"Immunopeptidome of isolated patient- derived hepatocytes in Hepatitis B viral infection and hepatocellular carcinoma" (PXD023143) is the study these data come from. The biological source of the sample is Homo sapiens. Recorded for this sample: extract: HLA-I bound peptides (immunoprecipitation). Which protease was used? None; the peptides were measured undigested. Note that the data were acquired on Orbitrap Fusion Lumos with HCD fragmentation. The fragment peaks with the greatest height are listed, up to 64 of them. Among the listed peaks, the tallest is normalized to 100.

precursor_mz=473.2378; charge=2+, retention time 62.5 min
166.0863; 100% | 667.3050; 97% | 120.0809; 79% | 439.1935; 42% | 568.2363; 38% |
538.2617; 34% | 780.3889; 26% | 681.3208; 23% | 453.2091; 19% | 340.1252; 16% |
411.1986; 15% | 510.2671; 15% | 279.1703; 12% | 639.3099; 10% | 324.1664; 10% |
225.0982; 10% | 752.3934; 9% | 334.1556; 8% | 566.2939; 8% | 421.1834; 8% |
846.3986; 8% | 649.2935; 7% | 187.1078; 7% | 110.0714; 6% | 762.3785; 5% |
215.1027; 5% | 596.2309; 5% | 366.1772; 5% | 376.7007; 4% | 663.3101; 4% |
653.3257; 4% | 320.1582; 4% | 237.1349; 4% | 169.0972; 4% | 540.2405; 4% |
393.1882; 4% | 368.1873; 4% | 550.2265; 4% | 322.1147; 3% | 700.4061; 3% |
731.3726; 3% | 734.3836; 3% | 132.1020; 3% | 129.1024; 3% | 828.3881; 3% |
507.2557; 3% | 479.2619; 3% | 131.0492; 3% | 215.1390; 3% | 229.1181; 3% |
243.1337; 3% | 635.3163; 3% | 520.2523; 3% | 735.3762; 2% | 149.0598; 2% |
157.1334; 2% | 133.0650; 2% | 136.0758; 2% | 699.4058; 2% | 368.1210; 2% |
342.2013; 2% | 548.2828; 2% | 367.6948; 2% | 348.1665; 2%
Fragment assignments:
| m/z | ion |
|---|---|
| 166.0863 | y(1)+ +F |
| 279.1703 | y(2)+ +L |
| 731.3726 | y(6)+ |
| 846.3986 | y(7)+ +D |
| 215.1027 | b(2)+ +VD |
| 439.1935 | b(4)+ +SH |
| 538.2617 | b(5)+ +V |
| 667.3050 | b(6)+ +E |
| 334.1556 | b(6)++ |
| 780.3889 | b(7)+ +L |
| 828.3881 | y(7)-H2O+ |
| 421.1834 | b(4)-H2O+ |
| 520.2523 | b(5)-H2O+ |
| 649.2935 | b(6)-H2O+ |
| 762.3785 | b(7)-H2O+ |
| 187.1078 | a(2)+ |
| 411.1986 | a(4)+ |
| 510.2671 | a(5)+ |
| 639.3099 | a(6)+ |
| 752.3934 | a(7)+ |
| 215.1390 | internal EL-CO |
| 225.0982 | internal SH |
| 229.1181 | internal VE |
| 237.1349 | internal HV |
| 243.1337 | internal EL |
| 322.1147 | internal DSH-H2O |
| 324.1664 | internal SHV |
| 340.1252 | internal DSH |
| 342.2013 | internal VEL |
| 348.1665 | internal HVE-H2O |
| 366.1772 | internal HVE |
| 453.2091 | internal SHVE |
| 479.2619 | internal HVEL |
| 110.0714 | H immonium |
| 120.0809 | F immonium |
Ranking: {"VDSHVELF": "99%"}
Modified residues: none
Monoisotopic mass: 944.4603 Da
Error: +0.7 ppm
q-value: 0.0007
From protein: Inhibitor of growth protein 1 (ING1, Q9UK53)
Precursor neutral mass: 944.461 Da
Order not fixed by the main ion series: S3-H4